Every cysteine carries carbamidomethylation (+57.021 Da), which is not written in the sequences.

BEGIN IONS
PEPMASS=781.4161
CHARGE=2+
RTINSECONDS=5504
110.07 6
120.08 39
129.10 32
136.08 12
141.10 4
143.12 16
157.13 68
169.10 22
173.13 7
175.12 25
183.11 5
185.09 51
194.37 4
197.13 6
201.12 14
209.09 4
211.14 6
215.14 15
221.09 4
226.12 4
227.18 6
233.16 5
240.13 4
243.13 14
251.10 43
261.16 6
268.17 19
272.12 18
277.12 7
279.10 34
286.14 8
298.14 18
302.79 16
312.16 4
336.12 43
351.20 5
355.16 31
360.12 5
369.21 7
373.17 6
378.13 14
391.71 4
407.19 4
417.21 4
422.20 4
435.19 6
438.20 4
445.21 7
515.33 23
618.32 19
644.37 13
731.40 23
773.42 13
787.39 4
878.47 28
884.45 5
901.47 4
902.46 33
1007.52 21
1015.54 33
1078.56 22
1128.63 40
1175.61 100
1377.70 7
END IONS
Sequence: AITTPAEFLNEISR
Reliability: 0.99
Alternative assignments: none close
Modified residues: none; Calculated monoisotopic mass: 1560.8148 Da; Precursor mass error: +1.8 ppm; Share of listed intensity explained: 37%; Bond coverage: 8 of 13; Source protein: Protein SLY1 (SLY1, P22213); Species: Saccharomyces cerevisiae; Measured neutral mass: 1560.818 Da
Fragment assignments: 1175.61 [y_10]; 157.13 [a_2]; 120.08 [immonium F]; 878.47 [y_7]; 175.12 [y_1]; 731.40 [y_6]; 1078.56 [y_9]; 1007.52 [y_8]; 618.32 [y_5]; 268.17 [b_3-H2O]; 298.14 [int. PAE]; 369.21 [b_4-H2O]; 445.21 [int. PAEF]; 1377.70 [y_12]

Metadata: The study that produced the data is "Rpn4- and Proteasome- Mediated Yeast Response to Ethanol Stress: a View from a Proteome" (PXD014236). The sample derives from Saccharomyces cerevisiae. Baker's yeast strains (wild type, RPN4 deletion, and reduced-proteasome PRE1 promoter mutant) were exposed briefly to ethanol. The proteomes were compared to see how the ubiquitin-proteasome system and Rpn4 shape the ethanol stress response. Sample conditions: medium: YPD. Protease used: trypsin. Instrument: Q Exactive HF.